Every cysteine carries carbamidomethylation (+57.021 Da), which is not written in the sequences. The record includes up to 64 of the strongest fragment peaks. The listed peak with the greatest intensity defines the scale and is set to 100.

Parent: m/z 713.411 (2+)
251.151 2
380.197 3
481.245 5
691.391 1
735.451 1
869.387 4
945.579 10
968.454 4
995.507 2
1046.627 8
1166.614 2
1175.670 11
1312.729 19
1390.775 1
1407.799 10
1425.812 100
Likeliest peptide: IHETPIFNTLLK, probability 99%
Modifications: none | Elemental formula: C67H108N16O18 | Monoisotopic mass: 1424.8028 Da | Share of listed intensity explained: 89% | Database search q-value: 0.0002 | Order taken from the database: P5-I6, F7-L10, L11-K12
Annotation:
251.151 2 b2
380.197 3 b3
481.245 5 b4
691.391 1 b6
735.451 1 y6
869.387 4 unknown
945.579 10 y8
968.454 4 unknown
995.507 2 unknown
1046.627 8 y9
1166.614 2 b10
1175.670 11 y10
1312.729 19 y11
1390.775 1 unknown
1407.799 10 unknown
1425.812 100 precursor

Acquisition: In terms of species, the sample is from Phytophthora nicotianae. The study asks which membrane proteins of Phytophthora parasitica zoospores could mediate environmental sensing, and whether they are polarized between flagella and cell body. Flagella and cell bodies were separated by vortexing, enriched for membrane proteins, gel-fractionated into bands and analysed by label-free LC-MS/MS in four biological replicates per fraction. Conditions of this sample: material: zoospore flagella membrane fraction; time: zoospore stage; medium: V8 liquid medium, then 2% water agar for 7 days, zoospores released in water; extract: membrane-enriched (Mem-PER), SDS-PAGE gel band in-gel tryptic digest. Cleavage enzyme: trypsin. Instrument: timsTOF Pro.